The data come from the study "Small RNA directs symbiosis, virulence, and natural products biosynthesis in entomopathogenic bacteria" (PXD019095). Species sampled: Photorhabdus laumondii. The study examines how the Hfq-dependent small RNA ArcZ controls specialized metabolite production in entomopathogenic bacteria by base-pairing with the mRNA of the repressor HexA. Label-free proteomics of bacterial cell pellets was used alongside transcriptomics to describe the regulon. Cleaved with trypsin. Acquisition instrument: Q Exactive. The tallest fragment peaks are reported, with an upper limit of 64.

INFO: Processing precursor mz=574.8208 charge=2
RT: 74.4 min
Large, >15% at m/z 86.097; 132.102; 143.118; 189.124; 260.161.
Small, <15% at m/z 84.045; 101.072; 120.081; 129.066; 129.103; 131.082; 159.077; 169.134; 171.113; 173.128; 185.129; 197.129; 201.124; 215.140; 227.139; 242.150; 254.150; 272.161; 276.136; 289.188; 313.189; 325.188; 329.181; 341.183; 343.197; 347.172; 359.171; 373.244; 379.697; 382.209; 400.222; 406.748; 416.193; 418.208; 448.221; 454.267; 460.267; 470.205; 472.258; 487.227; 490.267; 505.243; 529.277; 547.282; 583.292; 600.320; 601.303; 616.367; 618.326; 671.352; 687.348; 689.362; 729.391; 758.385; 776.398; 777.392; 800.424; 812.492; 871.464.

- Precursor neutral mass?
  1147.627 Da, from (m/z − 1.00728) × 2.

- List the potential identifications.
  #1 SALQFAASIAGL (prob. 0.99)

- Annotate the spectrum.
  84.05 is imm Q-NH3 | 86.10 is imm L/I | 101.07 is imm Q | 120.08 is imm F | 129.07 is internal AG | 131.08 is a2 | 132.10 is y1 | 159.08 is b2 | 171.11 is y2-H2O | 173.13 is internal SI-CO | 185.13 is internal AL | 189.12 is y2 | 201.12 is internal SI | 242.15 is y3-H2O | 254.15 is b3-H2O | 260.16 is y3 | 272.16 is b3 | 276.14 is internal QF | 313.19 is internal ALQ | 329.18 is internal SIAG | 343.20 is internal AASI | 347.17 is internal QFA | 373.24 is y4 | 382.21 is b4-H2O | 400.22 is b4 | 418.21 is internal QFAA | 529.28 is b5-H2O | 600.32 is b6-H2O | 601.30 is b6-NH3 | 618.33 is b6 | 671.35 is b7-H2O | 689.36 is b7 | 758.39 is b8-H2O | 776.40 is b8 | 777.39 is b8 13C | 871.46 is b9-H2O